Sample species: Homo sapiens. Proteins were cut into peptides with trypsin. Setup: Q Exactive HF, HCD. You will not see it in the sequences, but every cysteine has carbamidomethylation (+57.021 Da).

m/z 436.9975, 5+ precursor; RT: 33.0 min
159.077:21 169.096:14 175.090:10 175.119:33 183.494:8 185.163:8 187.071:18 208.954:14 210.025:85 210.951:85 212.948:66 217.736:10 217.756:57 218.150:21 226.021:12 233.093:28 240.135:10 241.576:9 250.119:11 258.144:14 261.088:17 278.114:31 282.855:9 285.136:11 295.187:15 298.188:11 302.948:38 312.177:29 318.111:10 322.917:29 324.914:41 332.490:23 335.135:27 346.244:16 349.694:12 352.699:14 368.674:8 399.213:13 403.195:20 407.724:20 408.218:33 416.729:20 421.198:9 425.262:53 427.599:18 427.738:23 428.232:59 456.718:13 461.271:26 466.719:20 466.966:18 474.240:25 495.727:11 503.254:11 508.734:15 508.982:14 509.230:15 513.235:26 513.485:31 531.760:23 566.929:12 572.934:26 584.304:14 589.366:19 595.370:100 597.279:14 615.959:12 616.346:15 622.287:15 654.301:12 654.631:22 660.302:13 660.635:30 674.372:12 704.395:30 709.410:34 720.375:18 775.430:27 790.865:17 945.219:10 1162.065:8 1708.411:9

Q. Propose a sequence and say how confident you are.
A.
1. MADFHKEEMDDQDKDKAK - almost certain, 99%

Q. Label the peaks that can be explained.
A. a2 = 175.090; y2 = 218.150; y5²⁺ = 295.187; b3 = 318.111; y3 = 346.244; y6²⁺ = 352.699; y7-H2O²⁺ = 407.724; y7-NH3²⁺ = 408.218; y7²⁺ = 416.729; y4 = 461.271; y8²⁺ = 474.240; y9²⁺ = 531.760; y14³⁺ = 572.934; y5 = 589.366; y10²⁺ = 597.279; y16³⁺ = 660.302; y16³⁺ M+1 = 660.635; y6 = 704.395
Another precursor seems to contribute: YNGLIHR, charge 2, m/z 436.74; its peaks: y1 = 175.119; b2 = 278.114; y2 = 312.177; b3 = 335.135; y3 = 425.262; y5 = 595.370; y6 = 709.410